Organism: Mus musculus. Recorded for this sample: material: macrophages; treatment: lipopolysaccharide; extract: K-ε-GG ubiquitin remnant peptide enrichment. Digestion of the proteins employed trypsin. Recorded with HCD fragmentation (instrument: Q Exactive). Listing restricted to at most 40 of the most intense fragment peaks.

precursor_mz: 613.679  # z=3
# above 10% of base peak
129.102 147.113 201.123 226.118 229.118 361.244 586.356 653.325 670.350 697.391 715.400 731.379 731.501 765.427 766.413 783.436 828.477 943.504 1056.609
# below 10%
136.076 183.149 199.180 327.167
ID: QDK(+114.04)IAILDIEPQTLK - secure
PTMs: a diglycine remnant of ubiquitin on K3
Elemental formula: C81H139N21O27
Matched intensity: 92%
Cleavages seen: 8 of 14
From protein: 55 kDa erythrocyte membrane protein (Mpp1, P70290)
Protein positions: 372-386
Protein's organism: Mus musculus
Assigned peaks:
mz,ion
147.11,y1
361.24,y3
586.36,y5
715.40,y6
828.48,y7
943.50,y8
1056.61,y9
670.35,b5
783.44,b6
129.10,y1-H2O
697.39,y6-H2O
653.33,b5-NH3
327.17,b5-NH3++
765.43,b6-H2O
766.41,b6-NH3
731.38,b12-NH3++
201.12,internal LD-CO
226.12,internal PQ
229.12,internal LD